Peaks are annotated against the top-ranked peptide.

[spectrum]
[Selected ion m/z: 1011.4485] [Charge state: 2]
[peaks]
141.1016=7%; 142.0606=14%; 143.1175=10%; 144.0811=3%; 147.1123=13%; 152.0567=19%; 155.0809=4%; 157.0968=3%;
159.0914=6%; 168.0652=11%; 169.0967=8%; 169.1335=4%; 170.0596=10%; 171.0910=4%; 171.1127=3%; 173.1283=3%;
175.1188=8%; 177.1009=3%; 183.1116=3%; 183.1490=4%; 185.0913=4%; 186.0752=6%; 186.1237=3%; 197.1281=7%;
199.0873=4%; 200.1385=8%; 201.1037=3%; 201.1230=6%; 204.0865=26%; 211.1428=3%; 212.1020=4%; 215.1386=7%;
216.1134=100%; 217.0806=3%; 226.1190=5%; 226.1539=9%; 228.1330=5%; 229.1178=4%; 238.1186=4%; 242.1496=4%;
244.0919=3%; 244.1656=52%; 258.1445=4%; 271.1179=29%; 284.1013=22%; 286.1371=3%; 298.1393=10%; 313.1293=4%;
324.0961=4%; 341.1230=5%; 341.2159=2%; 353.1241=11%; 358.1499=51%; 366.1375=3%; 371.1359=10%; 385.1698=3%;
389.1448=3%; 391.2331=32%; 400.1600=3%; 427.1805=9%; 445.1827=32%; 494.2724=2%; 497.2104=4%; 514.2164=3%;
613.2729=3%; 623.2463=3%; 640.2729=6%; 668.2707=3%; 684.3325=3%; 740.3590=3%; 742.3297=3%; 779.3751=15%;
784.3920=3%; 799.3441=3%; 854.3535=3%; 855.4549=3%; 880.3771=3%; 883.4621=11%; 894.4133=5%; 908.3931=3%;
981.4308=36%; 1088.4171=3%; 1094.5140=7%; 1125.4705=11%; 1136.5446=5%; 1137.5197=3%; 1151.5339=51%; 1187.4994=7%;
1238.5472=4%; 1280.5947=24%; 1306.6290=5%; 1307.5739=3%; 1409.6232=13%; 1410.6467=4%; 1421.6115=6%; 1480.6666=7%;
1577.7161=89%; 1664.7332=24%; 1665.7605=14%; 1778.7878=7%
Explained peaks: 147.1123 y1 +K, 244.1656 y2 +P, 391.2331 y3 +F, 779.3751 y6 +C[Carbamidomethyl]EV, 894.4133 y7 +D, 981.4308 y8 +S, 1094.5140 y9 +L, 1151.5339 y10 +G, 1280.5947 y11 +E, 1409.6232 y12 +E, 1480.6666 y13 +A, 1577.7161 y14 +P, 1664.7332 y15 +S, 1778.7878 y16 +N, 358.1499 b2 +[Carbamidomethyl]-WN, 445.1827 b3 +S, 613.2729 b5 +PA, 226.1539 y2-H2O, 341.1230 b2-NH3, 216.1134 a1, 141.1016 PA-CO internal, 143.1175 GL-CO internal, 157.0968 SP-CO internal, 169.0967 PA internal, 171.1127 GL internal, 173.1283 LS-CO internal, 183.1116 LS-H2O internal, 185.0913 SP internal, 201.1230 LS internal, 229.1178 EV internal, 258.1445 GLS internal, 298.1393 PAE internal, 385.1698 SPAE internal, 427.1805 PAEE internal, 159.0914 W immonium
Suggested sequence: [Carbamidomethyl]-WNSPAEEGLSDC[Carbamidomethyl]EVFPK (confidence 90%)
Mods: carbamidomethylation on the N-terminus and carbamidomethylation on C12; Intensity explained: 63%; Species: Mus musculus; Observed mass: 2020.882 Da; Stretches of unproven order: C12-V14

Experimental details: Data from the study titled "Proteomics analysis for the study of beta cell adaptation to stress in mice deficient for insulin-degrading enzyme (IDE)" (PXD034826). The sample derives from Mus musculus. The sample: strain: NOD; material: pancreatic islets. Enzyme: trypsin. The mass spectrometer used for acquisition was timsTOF. Charge deconvolution was applied to those fragments whose charge was readable.